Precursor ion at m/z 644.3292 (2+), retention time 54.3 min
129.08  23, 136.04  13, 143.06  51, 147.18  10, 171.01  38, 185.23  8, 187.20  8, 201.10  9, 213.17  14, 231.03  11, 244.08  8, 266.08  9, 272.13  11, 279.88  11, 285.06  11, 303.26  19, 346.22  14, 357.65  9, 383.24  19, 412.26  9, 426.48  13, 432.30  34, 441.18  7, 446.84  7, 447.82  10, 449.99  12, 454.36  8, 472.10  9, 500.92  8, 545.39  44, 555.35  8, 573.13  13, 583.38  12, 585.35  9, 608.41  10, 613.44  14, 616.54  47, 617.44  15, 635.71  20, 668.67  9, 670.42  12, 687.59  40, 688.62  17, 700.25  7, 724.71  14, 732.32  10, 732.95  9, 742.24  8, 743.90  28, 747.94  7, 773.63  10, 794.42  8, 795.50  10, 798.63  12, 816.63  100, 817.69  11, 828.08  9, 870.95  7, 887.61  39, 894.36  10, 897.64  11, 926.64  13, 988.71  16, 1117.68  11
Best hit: GIETAEAALEGAR
Estimated probability: 0.99
Also possible: nothing close
Modifications: none | Elemental formula: C53H90N16O21 | Calculated monoisotopic mass: 1286.6466 Da | Explained intensity: 56% | Neutral mass: 1286.644 Da | Order not shown by the fragments: G1-I2, G11-R13
Labelled peaks:
143.06,a2
171.01,b2
272.13,a3
303.26,y3
383.24,b4-H2O
432.30,y4
454.36,b5-H2O
545.39,y5
583.38,b6-H2O
616.54,y6
617.44,y6+i
635.71,parent-H2O^2
670.42,y7-NH3
687.59,y7
688.62,y7+i
798.63,y8-H2O
816.63,y8
817.69,y8+i
887.61,y9
988.71,y10
1117.68,y11

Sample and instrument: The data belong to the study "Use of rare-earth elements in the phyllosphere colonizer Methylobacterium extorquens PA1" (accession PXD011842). The sample was taken from Methylorubrum extorquens PA1. Sample details: strain: PA1; material: bacterial cells. The digestion used trypsin. Data were collected with HCD fragmentation on Orbitrap Fusion. Fragment m/z values are accurate only to about 0.5.